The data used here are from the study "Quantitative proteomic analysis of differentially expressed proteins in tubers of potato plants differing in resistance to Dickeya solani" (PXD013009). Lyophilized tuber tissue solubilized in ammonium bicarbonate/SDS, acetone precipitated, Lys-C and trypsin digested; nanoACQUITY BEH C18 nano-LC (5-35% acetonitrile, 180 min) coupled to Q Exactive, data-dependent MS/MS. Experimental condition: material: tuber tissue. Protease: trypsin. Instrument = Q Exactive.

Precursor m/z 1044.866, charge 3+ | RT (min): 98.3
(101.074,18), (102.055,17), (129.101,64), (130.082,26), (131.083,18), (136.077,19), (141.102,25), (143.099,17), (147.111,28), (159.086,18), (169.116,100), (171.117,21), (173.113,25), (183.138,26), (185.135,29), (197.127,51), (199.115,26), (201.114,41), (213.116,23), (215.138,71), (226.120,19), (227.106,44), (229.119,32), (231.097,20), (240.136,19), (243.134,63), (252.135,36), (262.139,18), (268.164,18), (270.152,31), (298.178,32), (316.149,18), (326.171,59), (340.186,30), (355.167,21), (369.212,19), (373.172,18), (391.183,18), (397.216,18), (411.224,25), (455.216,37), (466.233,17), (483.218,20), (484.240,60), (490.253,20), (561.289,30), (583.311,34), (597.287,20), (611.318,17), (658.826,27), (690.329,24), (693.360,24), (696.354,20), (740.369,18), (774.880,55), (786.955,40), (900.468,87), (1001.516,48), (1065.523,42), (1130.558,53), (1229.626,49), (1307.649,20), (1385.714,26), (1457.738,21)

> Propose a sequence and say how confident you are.
IEPVEEKPEQQPATVDIVETPIEAVEDK
Estimated confidence: very high

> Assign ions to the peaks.
147.111,y1
262.139,y2
391.183,y3
490.253,y4
561.289,y5
690.329,y6
900.468,y8
1001.516,y9
1130.558,y10
1229.626,y11
1457.738,y13
243.134,b2
340.186,b3
1307.649,b11
129.101,y1-H2O
373.172,y3-H2O
215.138,a2
316.149,int(TVD)
326.171,int(EPV)
369.212,int(PATV)
411.224,int(PIEA)
455.216,int(EPVE)
483.218,int(PEQQ)
484.240,int(EEKP)
583.311,int(PVEEK)
102.055,immonium E

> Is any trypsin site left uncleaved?
Missed cleavages: none.

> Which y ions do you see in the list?
y1, y2, y3, y4, y5, y6, y8, y9, y10, y11 and y13.

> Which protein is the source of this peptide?
Uncharacterized protein (KY290_002747, A0ABQ7WT47), residues 457 to 484; the same sequence is also encoded elsewhere (other genes: 1).